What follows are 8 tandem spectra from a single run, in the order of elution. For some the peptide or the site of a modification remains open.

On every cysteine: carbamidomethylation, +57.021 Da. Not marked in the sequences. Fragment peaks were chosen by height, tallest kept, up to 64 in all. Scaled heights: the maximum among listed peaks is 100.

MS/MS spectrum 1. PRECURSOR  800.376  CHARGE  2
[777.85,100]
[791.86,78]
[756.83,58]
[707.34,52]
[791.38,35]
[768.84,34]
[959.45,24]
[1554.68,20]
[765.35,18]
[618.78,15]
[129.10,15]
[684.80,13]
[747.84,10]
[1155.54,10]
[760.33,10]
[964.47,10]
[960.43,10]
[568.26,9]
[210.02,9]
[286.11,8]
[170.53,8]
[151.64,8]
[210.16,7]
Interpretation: unknown

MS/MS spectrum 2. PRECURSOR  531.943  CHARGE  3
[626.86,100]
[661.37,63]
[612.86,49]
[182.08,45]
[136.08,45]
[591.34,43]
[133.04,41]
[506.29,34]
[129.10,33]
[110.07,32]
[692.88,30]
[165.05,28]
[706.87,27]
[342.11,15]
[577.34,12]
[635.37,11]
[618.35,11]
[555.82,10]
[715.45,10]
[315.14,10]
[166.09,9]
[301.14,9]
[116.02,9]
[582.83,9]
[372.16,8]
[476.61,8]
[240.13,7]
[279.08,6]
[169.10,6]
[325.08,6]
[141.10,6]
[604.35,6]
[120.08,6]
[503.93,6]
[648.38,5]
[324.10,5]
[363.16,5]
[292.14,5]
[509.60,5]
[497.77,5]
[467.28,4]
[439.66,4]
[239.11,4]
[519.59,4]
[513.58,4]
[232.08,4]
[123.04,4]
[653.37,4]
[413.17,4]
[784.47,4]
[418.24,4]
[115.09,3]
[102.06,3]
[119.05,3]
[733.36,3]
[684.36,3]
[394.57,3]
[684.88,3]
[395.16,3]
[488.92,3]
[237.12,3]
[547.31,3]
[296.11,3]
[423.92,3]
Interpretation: KVVARREGDVAACY (strong)
Fragment matches:
[626.86,100] "b(12)++"
[661.37,63] "?"
[612.86,49] "?"
[182.08,45] "y(1)"
[136.08,45] "imm Y"
[591.34,43] "b(11)++"
[133.04,41] "imm C(cam)"
[506.29,34] "b(9)++"
[129.10,33] "?"
[110.07,32] "?"
[692.88,30] "?"
[165.05,28] "?"
[706.87,27] "b(13)++"
[342.11,15] "y(2)"
[577.34,12] "?"
[635.37,11] "?"
[618.35,11] "b(12)-NH3++"
[555.82,10] "b(10)++"
[715.45,10] "?"
[315.14,10] "?"
[166.09,9] "?"
[301.14,9] "?"
[116.02,9] "?"
[582.83,9] "b(11)-NH3++"
[372.16,8] "?"
[476.61,8] "?"
[240.13,7] "?"
[279.08,6] "?"
[169.10,6] "?"
[325.08,6] "?"
[141.10,6] "?"
[604.35,6] "?"
[120.08,6] "?"
[503.93,6] "?"
[648.38,5] "?"
[324.10,5] "?"
[363.16,5] "?"
[292.14,5] "?"
[509.60,5] "?"
[497.77,5] "b(9)-NH3++"
[467.28,4] "?"
[439.66,4] "?"
[239.11,4] "?"
[519.59,4] "?"
[513.58,4] "?"
[232.08,4] "int AC"
[123.04,4] "?"
[653.37,4] "?"
[413.17,4] "?"
[784.47,4] "?"
[418.24,4] "?"
[115.09,3] "?"
[102.06,3] "imm E"
[119.05,3] "?"
[733.36,3] "y(13)++"
[684.36,3] "?"
[394.57,3] "?"
[684.88,3] "?"
[395.16,3] "?"
[488.92,3] "?"
[237.12,3] "?"
[547.31,3] "b(10)-NH3++"
[296.11,3] "?"
[423.92,3] "?"

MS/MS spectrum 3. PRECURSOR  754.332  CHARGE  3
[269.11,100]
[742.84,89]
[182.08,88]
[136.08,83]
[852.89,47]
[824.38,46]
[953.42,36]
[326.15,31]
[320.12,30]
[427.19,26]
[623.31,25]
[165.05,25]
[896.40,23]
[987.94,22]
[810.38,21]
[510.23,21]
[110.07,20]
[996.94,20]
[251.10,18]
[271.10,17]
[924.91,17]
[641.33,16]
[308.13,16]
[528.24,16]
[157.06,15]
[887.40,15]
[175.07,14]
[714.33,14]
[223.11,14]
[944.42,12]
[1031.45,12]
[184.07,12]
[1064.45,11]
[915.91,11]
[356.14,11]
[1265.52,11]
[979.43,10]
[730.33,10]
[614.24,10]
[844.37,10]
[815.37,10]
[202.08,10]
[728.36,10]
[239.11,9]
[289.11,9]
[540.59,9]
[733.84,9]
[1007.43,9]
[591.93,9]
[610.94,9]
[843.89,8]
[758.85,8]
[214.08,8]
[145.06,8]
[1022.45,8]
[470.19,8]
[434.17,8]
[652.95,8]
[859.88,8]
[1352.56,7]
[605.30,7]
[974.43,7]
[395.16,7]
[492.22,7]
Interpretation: none found

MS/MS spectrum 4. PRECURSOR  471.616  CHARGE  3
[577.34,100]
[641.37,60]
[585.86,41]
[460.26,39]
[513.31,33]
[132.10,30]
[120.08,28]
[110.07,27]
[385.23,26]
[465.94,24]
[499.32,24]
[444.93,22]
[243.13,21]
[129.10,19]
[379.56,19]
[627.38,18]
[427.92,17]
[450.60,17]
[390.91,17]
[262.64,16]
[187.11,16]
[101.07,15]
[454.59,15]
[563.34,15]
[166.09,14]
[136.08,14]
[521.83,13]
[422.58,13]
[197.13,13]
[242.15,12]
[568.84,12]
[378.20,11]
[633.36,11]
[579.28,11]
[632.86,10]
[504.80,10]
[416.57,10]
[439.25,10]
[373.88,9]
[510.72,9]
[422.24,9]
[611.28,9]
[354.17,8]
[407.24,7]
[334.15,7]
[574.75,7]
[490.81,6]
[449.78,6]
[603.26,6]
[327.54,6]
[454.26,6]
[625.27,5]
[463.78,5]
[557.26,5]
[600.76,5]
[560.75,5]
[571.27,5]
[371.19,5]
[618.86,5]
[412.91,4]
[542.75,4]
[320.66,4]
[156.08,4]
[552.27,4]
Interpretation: KREKDRLVQQL (strong)
Fragment matches:
[577.34,100] "b(9)++"
[641.37,60] "b(10)++"
[585.86,41] "?"
[460.26,39] "?"
[513.31,33] "b(8)++"
[132.10,30] "y(1)"
[120.08,28] "?"
[110.07,27] "?"
[385.23,26] "?"
[465.94,24] "precursor-NH3+++"
[499.32,24] "?"
[444.93,22] "?"
[243.13,21] "y(2)-NH3"
[129.10,19] "?"
[379.56,19] "?"
[627.38,18] "?"
[427.92,17] "?"
[450.60,17] "?"
[390.91,17] "?"
[262.64,16] "?"
[187.11,16] "?"
[101.07,15] "imm Q"
[454.59,15] "?"
[563.34,15] "?"
[166.09,14] "?"
[136.08,14] "?"
[521.83,13] "?"
[422.58,13] "?"
[197.13,13] "?"
[242.15,12] "y(2)-H2O"
[568.84,12] "?"
[378.20,11] "?"
[633.36,11] "?"
[579.28,11] "?"
[632.86,10] "b(10)-NH3++"
[504.80,10] "b(8)-NH3++"
[416.57,10] "?"
[439.25,10] "?"
[373.88,9] "?"
[510.72,9] "?"
[422.24,9] "?"
[611.28,9] "?"
[354.17,8] "?"
[407.24,7] "b(6)++"
[334.15,7] "?"
[574.75,7] "?"
[490.81,6] "?"
[449.78,6] "?"
[603.26,6] "?"
[327.54,6] "?"
[454.26,6] "?"
[625.27,5] "?"
[463.78,5] "b(7)++"
[557.26,5] "?"
[600.76,5] "?"
[560.75,5] "?"
[571.27,5] "?"
[371.19,5] "y(3)-NH3"
[618.86,5] "?"
[412.91,4] "?"
[542.75,4] "?"
[320.66,4] "?"
[156.08,4] "?"
[552.27,4] "?"

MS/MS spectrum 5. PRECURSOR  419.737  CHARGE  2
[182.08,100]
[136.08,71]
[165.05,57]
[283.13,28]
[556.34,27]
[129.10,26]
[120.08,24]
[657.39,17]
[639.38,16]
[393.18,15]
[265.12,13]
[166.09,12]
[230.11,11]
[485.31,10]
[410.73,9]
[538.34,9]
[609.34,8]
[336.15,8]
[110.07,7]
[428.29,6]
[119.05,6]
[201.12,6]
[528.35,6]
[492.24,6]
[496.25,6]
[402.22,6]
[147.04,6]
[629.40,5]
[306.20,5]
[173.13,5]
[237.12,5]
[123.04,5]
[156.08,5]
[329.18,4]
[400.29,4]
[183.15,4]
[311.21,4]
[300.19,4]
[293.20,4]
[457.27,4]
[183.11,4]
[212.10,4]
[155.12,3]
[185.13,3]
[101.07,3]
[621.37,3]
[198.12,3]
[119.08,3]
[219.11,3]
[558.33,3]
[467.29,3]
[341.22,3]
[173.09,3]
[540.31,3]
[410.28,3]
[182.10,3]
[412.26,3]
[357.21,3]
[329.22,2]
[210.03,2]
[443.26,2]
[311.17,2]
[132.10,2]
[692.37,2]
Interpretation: KSLVGATY (strong)
Fragment matches:
[182.08,100] "y(1)"
[136.08,71] "imm Y"
[165.05,57] "?"
[283.13,28] "y(2)"
[556.34,27] "b(6)"
[129.10,26] "?"
[120.08,24] "?"
[657.39,17] "b(7)"
[639.38,16] "b(7)-H2O"
[393.18,15] "y(4)-H2O"
[265.12,13] "y(2)-H2O"
[166.09,12] "?"
[230.11,11] "int GAT"
[485.31,10] "b(5)"
[410.73,9] "precursor-H2O++"
[538.34,9] "b(6)-H2O"
[609.34,8] "?"
[336.15,8] "y(3)-H2O"
[110.07,7] "?"
[428.29,6] "?"
[119.05,6] "?"
[201.12,6] "int SL"
[528.35,6] "a(6)"
[492.24,6] "y(5)-H2O"
[496.25,6] "?"
[402.22,6] "?"
[147.04,6] "?"
[629.40,5] "a(7)"
[306.20,5] "?"
[173.13,5] "int SL-CO"
[237.12,5] "?"
[123.04,5] "?"
[156.08,5] "?"
[329.18,4] "int VGAT"
[400.29,4] "?"
[183.15,4] "?"
[311.21,4] "b(3)-H2O"
[300.19,4] "int SLV"
[293.20,4] "?"
[457.27,4] "?"
[183.11,4] "int SL-H2O"
[212.10,4] "int GAT-H2O"
[155.12,3] "?"
[185.13,3] "?"
[101.07,3] "?"
[621.37,3] "?"
[198.12,3] "b(2)-H2O"
[119.08,3] "?"
[219.11,3] "?"
[558.33,3] "?"
[467.29,3] "b(5)-H2O"
[341.22,3] "int LVGA"
[173.09,3] "int AT"
[540.31,3] "?"
[410.28,3] "b(4)-H2O"
[182.10,3] "?"
[412.26,3] "?"
[357.21,3] "int SLVG"
[329.22,2] "b(3)"
[210.03,2] "?"
[443.26,2] "?"
[311.17,2] "?"
[132.10,2] "?"
[692.37,2] "y(7)-H2O"

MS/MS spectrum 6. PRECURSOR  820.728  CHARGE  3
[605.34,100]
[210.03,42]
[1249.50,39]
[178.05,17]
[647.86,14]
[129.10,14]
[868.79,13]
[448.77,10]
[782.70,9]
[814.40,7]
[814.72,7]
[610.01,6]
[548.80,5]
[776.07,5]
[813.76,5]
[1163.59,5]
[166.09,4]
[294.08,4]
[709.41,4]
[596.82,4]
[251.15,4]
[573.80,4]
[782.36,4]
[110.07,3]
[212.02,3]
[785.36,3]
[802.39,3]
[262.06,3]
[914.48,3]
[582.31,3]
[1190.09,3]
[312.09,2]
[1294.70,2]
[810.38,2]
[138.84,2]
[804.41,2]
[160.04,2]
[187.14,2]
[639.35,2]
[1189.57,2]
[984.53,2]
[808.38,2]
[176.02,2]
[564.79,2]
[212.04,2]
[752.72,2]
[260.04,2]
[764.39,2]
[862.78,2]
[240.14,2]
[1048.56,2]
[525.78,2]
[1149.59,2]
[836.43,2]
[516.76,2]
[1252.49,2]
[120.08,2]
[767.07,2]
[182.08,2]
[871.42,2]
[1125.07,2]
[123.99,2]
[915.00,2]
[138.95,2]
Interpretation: no peptide assigned

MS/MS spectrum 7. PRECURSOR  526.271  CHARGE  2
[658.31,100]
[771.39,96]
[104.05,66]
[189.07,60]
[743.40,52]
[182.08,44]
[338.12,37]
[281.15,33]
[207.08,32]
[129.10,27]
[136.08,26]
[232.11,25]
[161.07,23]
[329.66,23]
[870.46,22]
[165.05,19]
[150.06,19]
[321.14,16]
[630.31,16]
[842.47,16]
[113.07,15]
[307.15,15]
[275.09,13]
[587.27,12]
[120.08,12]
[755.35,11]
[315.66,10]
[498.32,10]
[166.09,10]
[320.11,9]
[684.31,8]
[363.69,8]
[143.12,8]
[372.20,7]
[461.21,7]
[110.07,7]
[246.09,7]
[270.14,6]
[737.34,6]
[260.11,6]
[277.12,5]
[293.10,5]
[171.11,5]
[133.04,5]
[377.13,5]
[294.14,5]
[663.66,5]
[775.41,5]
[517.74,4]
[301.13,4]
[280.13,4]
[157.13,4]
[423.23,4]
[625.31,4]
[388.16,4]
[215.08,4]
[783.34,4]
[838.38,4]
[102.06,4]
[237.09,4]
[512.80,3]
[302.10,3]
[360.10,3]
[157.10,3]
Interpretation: CRGVNAIVY (moderate)
Fragment matches:
[658.31,100] "b(6)"
[771.39,96] "b(7)"
[104.05,66] "?"
[189.07,60] "?"
[743.40,52] "a(7)"
[182.08,44] "y(1)"
[338.12,37] "?"
[281.15,33] "y(2)"
[207.08,32] "?"
[129.10,27] "?"
[136.08,26] "imm Y"
[232.11,25] "?"
[161.07,23] "?"
[329.66,23] "b(6)++"
[870.46,22] "b(8)"
[165.05,19] "?"
[150.06,19] "?"
[321.14,16] "b(6)-NH3++"
[630.31,16] "a(6)"
[842.47,16] "a(8)"
[113.07,15] "?"
[307.15,15] "?"
[275.09,13] "?"
[587.27,12] "b(5)"
[120.08,12] "?"
[755.35,11] "?"
[315.66,10] "?"
[498.32,10] "?"
[166.09,10] "?"
[320.11,9] "?"
[684.31,8] "?"
[363.69,8] "?"
[143.12,8] "?"
[372.20,7] "?"
[461.21,7] "?"
[110.07,7] "?"
[246.09,7] "?"
[270.14,6] "?"
[737.34,6] "?"
[260.11,6] "?"
[277.12,5] "?"
[293.10,5] "?"
[171.11,5] "?"
[133.04,5] "a(1)"
[377.13,5] "?"
[294.14,5] "b(5)++"
[663.66,5] "?"
[775.41,5] "?"
[517.74,4] "?"
[301.13,4] "?"
[280.13,4] "?"
[157.13,4] "?"
[423.23,4] "?"
[625.31,4] "?"
[388.16,4] "?"
[215.08,4] "?"
[783.34,4] "?"
[838.38,4] "?"
[102.06,4] "?"
[237.09,4] "?"
[512.80,3] "?"
[302.10,3] "?"
[360.10,3] "?"
[157.10,3] "?"

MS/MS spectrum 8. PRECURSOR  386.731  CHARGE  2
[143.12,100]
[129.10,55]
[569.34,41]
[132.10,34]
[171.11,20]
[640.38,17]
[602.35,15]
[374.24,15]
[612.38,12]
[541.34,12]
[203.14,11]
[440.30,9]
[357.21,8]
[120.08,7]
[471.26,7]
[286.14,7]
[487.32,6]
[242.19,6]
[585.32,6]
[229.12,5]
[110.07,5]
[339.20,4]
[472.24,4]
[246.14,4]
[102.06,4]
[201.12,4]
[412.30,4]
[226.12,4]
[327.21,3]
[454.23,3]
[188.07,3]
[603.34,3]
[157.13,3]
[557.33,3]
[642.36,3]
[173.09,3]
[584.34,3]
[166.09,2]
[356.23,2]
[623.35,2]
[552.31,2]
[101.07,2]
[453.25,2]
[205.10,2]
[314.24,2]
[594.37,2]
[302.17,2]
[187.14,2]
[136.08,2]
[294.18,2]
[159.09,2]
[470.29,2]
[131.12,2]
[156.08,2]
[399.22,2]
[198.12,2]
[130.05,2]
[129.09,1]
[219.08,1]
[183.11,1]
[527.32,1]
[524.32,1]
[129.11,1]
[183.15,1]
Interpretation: GLDLKNL (strong)
Fragment matches:
[143.12,100] "a(2)"
[129.10,55] "?"
[569.34,41] "?"
[132.10,34] "y(1)"
[171.11,20] "b(2)"
[640.38,17] "?"
[602.35,15] "y(5)"
[374.24,15] "y(3)"
[612.38,12] "?"
[541.34,12] "?"
[203.14,11] "?"
[440.30,9] "?"
[357.21,8] "y(3)-NH3"
[120.08,7] "?"
[471.26,7] "int DLKN"
[286.14,7] "b(3)"
[487.32,6] "y(4)"
[242.19,6] "int LK"
[585.32,6] "y(5)-NH3"
[229.12,5] "y(2)-NH3"
[110.07,5] "?"
[339.20,4] "?"
[472.24,4] "?"
[246.14,4] "y(2)"
[102.06,4] "?"
[201.12,4] "?"
[412.30,4] "?"
[226.12,4] "?"
[327.21,3] "?"
[454.23,3] "?"
[188.07,3] "?"
[603.34,3] "?"
[157.13,3] "?"
[557.33,3] "?"
[642.36,3] "?"
[173.09,3] "?"
[584.34,3] "y(5)-H2O"
[166.09,2] "?"
[356.23,2] "y(3)-H2O"
[623.35,2] "b(6)-H2O"
[552.31,2] "?"
[101.07,2] "?"
[453.25,2] "?"
[205.10,2] "?"
[314.24,2] "?"
[594.37,2] "?"
[302.17,2] "?"
[187.14,2] "?"
[136.08,2] "?"
[294.18,2] "?"
[159.09,2] "?"
[470.29,2] "y(4)-NH3"
[131.12,2] "?"
[156.08,2] "?"
[399.22,2] "b(4)"
[198.12,2] "?"
[130.05,2] "?"
[129.09,1] "?"
[219.08,1] "?"
[183.11,1] "?"
[527.32,1] "b(5)"
[524.32,1] "?"
[129.11,1] "?"
[183.15,1] "?"

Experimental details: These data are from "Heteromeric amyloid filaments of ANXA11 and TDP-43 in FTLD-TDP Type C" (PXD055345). Sample from Homo sapiens. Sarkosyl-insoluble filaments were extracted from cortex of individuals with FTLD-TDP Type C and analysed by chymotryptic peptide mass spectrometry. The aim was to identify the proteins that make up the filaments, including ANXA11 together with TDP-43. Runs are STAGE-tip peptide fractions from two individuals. Sample details: material: prefrontal cortex, sarkosyl-insoluble filament extract; clinical group: FTLD-TDP type C; extract: sarkosyl-insoluble, chymotrypsin digest; fraction: 2. The digestion used chymotrypsin. Precursors were fragmented using HCD; instrument: Q Exactive Plus.